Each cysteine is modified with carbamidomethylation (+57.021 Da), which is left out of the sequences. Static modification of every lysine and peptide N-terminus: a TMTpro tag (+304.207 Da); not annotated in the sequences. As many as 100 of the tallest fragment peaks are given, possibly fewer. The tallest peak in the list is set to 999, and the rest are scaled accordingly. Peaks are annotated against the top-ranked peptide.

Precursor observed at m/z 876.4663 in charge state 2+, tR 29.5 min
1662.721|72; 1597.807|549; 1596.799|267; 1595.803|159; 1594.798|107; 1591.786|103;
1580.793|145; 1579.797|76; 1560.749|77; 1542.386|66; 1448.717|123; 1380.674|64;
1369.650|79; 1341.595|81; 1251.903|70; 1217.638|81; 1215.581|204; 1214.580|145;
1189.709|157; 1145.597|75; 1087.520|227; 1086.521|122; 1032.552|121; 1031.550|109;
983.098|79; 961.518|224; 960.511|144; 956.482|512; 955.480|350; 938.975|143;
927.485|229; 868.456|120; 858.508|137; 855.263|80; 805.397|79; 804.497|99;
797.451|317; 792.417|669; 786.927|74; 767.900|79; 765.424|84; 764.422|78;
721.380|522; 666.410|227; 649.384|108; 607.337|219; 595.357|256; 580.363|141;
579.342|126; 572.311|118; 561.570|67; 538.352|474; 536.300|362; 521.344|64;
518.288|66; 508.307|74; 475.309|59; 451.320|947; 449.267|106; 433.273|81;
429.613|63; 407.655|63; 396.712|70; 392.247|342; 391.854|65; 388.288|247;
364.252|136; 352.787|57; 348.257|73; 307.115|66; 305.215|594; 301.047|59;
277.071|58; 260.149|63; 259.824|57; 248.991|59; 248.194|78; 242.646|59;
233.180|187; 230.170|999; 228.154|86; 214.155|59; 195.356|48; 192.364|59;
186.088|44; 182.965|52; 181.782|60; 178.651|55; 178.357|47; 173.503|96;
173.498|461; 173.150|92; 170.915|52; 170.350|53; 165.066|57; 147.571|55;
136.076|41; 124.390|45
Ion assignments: 451.320 y1, 538.352 y2, 666.410 y3, 797.451 y4, 960.511 y5, 1031.550 y6, 1145.597 y7, 392.247 b1, 449.267 b2, 536.300 b3, 607.337 b4, 721.380 b5, 792.417 b6, 955.480 b7, 1086.521 b8, 1214.580 b9, 649.384 y3-NH3, 518.288 b3-H2O, 364.252 a1, 508.307 a3, 579.342 a4, 764.422 a6, 927.485 a7, 136.076 immonium Y, 305.215 intact tag, 1032.552 y6 13C, 1215.581 b9 13C
Best match: SGSANAYMQSK
Estimated confidence: 99%
Other candidates: none in contention
PTMs: only the fixed ones
Monoisotopic mass: 1750.9169 Da
Mass error: +0.6 ppm
Bonds covered: 10 of 10
From protein: A-type voltage-gated potassium channel KCND2 (Kcnd2, Q63881)
Organism: Rattus norvegicus
Order not shown by the fragments: none

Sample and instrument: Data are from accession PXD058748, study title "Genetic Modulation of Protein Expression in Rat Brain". Organism: Rattus norvegicus. Sample details: material: whole brain. Digested with trypsin. How were the spectra acquired? On Orbitrap Fusion, using HCD.